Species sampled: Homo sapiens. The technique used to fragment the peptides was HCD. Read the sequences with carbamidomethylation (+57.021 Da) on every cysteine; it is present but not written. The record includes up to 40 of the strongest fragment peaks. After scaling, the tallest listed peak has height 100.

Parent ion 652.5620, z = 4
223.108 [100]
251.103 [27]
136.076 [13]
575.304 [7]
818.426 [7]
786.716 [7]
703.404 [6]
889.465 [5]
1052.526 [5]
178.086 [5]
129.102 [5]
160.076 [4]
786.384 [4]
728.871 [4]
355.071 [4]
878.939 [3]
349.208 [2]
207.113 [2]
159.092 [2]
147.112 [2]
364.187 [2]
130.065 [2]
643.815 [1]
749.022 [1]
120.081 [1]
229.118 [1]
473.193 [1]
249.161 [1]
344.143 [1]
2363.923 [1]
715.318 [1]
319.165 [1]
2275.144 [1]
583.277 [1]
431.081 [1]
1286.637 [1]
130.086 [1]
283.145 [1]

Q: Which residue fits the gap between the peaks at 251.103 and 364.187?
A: Difference 113.084, in line with leucine or isoleucine (L/I) (residue mass 113.084).

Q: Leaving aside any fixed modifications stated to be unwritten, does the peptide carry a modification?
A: No reportable modification.

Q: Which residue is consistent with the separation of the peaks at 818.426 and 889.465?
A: The difference is 71.039, which corresponds to alanine (A), residue mass 71.037.

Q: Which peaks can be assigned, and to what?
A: 147.112 = y1; 349.208 = y3; 575.304 = y5; 703.404 = y6; 818.426 = y7; 889.465 = y8; 1052.526 = y9; 1286.637 = y11; 643.815 = y11++; 728.871 = y13++; 878.939 = y15++; 786.384 = y20+++; 251.103 = b2; 364.187 = b3; 129.102 = y1-H2O; 130.086 = y1-NH3; 223.108 = a2; 229.118 = LD internal; 344.143 = LDD internal; 120.081 = imm(F); 136.076 = imm(Y); 159.092 = imm(W); 786.716 = y20+++ iso1

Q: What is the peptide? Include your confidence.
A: SYLDDEKNWGLSFYADKPETTK
Confidence: very strong, 99%

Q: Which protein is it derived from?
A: Alpha-1-acid glycoprotein 2 (ORM2, P19652), residues 132 to 153.

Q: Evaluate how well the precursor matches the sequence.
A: Compared with the calculated m/z (652.5617), the error amounts to +0.5 ppm.